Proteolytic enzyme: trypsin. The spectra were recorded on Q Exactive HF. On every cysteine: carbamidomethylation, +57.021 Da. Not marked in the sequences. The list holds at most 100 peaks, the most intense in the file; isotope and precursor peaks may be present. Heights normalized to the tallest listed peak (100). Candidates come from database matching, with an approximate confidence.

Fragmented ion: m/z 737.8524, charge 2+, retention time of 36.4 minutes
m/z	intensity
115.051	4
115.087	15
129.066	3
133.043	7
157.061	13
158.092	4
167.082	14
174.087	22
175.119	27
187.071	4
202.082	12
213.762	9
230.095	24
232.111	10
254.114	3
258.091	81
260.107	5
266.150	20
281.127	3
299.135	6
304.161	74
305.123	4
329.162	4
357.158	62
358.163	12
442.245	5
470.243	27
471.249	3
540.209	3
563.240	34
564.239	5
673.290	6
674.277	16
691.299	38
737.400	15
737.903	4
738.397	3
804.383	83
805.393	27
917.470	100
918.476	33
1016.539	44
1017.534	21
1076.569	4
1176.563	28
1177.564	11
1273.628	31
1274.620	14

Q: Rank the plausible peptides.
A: NSPCVIIQGSDER (99%)

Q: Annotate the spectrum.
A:
| m/z | ion |
|---|---|
| 175.12 | y1 +R |
| 304.16 | y2 +E |
| 563.24 | y5 +GSD |
| 691.30 | y6 +Q |
| 804.38 | y7 +I |
| 917.47 | y8 +I |
| 1016.54 | y9 +V |
| 1176.56 | y10 +C |
| 1273.63 | y11 +P |
| 202.08 | b2 +NS |
| 299.14 | b3 +P |
| 158.09 | y1-NH3 |
| 673.29 | y6-H2O |
| 674.28 | y6-NH3 |
| 281.13 | b3-H2O |
| 174.09 | a2 |
| 230.10 | internal PC-CO |
| 232.11 | internal CV-CO |
| 258.09 | internal PC |
| 260.11 | internal CV |
| 357.16 | internal PCV |
| 470.24 | internal PCVI |
| 133.04 | immonium C(cam) |
| 358.16 | internal PCV isotope |
| 471.25 | internal PCVI isotope |
| 564.24 | y5 isotope |
| 805.39 | y7 isotope |
| 918.48 | y8 isotope |
| 1017.53 | y9 isotope |
| 1177.56 | y10 isotope |

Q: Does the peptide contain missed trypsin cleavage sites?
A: Zero missed sites.

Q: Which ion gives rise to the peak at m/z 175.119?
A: m/z: 175.119 | Ion: y1 | Description: the last residue (R), charge 1+

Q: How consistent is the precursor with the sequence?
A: Taking 737.8514 as the calculated m/z, the error equals +1.4 ppm.